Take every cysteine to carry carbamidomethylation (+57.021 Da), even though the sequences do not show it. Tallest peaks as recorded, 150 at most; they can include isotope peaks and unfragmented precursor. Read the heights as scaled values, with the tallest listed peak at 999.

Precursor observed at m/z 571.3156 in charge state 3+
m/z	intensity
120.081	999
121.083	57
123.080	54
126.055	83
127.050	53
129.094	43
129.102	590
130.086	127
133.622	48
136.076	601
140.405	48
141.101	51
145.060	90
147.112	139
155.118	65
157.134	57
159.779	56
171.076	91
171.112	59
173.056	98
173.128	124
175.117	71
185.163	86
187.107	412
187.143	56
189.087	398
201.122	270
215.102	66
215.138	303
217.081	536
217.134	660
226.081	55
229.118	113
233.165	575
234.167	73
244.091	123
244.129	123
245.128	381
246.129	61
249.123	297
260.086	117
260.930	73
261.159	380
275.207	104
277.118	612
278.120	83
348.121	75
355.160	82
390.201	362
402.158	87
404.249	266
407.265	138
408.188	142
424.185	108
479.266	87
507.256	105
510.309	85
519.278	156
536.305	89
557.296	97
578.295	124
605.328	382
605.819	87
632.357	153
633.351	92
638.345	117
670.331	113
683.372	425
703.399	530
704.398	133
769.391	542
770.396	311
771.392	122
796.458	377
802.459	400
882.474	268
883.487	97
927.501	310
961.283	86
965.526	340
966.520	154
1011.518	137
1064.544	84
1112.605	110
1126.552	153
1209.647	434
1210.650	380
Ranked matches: {"IFEIPFYVAIDKEK": "99%"}
Modified residues: none; Elemental formula: C84H126N16O22; Monoisotopic mass: 1710.9233 Da; Intensity explained: 42%; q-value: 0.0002
Peak annotations:
y1 +K: 147.112
y3 +KE: 404.249
y4 +D: 519.278
y5 +I: 632.357
y6 +A: 703.399
y7 +V: 802.459
y8 +Y: 965.526
y10 +PF: 1209.647
y10++: 605.328
b2 +IF: 261.159
b3 +E: 390.201
y1-H2O: 129.102
y1-NH3: 130.086
a2: 233.165
internal-PFY: 408.188
internal-PFYV: 507.256
internal-PFYVA: 578.295
imm(F): 120.081
imm(Y): 136.076
imm(F) isotope: 121.083
a2 isotope: 234.167
y6 isotope: 704.398
y8 isotope: 966.520
y10 isotope: 1210.650
Apparently also in the isolation window: DGSIDVNEIMESFKK, charge 3, m/z 571.28; its peaks: b2 173.056, b3 260.086, y2 275.207, y5 638.345, y6 769.391, y7 882.474, y8 1011.518

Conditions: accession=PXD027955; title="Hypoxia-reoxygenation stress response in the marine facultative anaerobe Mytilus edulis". The origin of the sample is Mytilus edulis. Sample conditions: material: digestive gland mitochondria; extract: phosphoprotein enrichment; treatment: hypoxia-reoxygenation (10 min anoxia, 15 min reoxygenation). Proteolysis was carried out with trypsin. Spectra from Q Exactive.